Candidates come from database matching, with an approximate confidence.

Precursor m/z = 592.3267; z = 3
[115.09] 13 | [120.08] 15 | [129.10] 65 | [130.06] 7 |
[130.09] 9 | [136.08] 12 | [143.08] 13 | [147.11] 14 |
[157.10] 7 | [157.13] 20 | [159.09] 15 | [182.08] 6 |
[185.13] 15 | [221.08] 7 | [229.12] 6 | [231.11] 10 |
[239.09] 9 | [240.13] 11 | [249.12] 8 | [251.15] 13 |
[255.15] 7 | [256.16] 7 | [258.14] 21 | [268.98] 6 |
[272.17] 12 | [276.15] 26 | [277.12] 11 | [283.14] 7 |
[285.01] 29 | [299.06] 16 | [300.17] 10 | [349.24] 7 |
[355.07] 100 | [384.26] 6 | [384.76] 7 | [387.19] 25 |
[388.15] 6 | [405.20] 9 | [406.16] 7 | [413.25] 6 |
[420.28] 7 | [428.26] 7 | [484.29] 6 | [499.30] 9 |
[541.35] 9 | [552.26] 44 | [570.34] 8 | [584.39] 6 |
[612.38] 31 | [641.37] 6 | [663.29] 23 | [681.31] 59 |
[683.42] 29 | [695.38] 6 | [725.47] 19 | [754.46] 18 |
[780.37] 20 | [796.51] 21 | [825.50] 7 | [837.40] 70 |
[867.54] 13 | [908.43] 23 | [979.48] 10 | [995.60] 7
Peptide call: [Carbamyl]-IRWLLAAAGVEFEEK (0.90)
Formula: C82H127N21O23 | Monoisotopic mass: 1773.9414 Da | Intensity explained: 56% | Measured neutral mass: 1773.958 Da
Peak labels: internal-AA-CO (115.09); imm F (120.08); a1 (129.10); y1-NH3 (130.09); internal-AA (143.08); y1 (147.11); b1 (157.10); internal-LA-CO (157.13); imm W (159.09); internal-LA (185.13); internal-VE (229.12); internal-EF-CO (249.12); internal-LAA (256.16); y2-H2O (258.14); internal-WL-CO (272.17); y2 (276.15); internal-EF (277.12); internal-WL (300.17); y3-H2O (387.19); internal-EFE-H2O (388.15); y3 (405.20); internal-EFE (406.16); internal-WLL (413.25); internal-WLLA (484.29); y4 (552.26); y5-H2O (663.29); y5 (681.31); y6 (780.37); y7 (837.40); y8 (908.43); y9 (979.48)

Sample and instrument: Sample species: Homo sapiens. Fragment ions were generated by HCD.